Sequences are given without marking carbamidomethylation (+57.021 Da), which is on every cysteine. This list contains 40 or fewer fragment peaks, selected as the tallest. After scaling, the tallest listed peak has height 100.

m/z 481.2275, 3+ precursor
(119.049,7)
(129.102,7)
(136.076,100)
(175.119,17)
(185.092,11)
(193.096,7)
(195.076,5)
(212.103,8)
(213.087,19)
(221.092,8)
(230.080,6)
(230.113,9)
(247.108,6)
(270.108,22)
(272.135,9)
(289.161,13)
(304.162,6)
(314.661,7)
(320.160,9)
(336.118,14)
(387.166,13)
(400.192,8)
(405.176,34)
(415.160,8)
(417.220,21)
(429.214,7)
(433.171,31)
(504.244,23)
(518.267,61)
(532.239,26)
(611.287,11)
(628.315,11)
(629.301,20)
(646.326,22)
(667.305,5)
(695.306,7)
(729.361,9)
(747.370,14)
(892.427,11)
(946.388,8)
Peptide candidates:
* PDGYVYTQTQNR | 99%
Modified residues: none; Chemical formula: C62H92N18O22; Precursor mass error: -1.9 ppm; Stretches of unproven order: P1-D2
Fragment ions: 175.119 -> y1, 289.161 -> y2, 417.220 -> y3, 518.267 -> y4, 646.326 -> y5, 747.370 -> y6, 213.087 -> b2, 270.108 -> b3, 433.171 -> b4, 532.239 -> b5, 695.306 -> b6, 272.135 -> y2-17, 400.192 -> y3-17, 628.315 -> y5-18, 629.301 -> y5-17, 314.661 -> y5-18^2, 729.361 -> y6-18, 892.427 -> y7-18, 195.076 -> b2-18, 415.160 -> b4-18, 185.092 -> a2, 405.176 -> a4, 504.244 -> a5, 667.305 -> a6, 193.096 -> int(GY-28), 212.103 -> int(TQ-18), 221.092 -> int(GY), 230.113 -> int(TQ), 320.160 -> int(GYV), 336.118 -> int(DGY), 136.076 -> immonium Y

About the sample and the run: The sample was taken from Homo sapiens. Fragmented by HCD.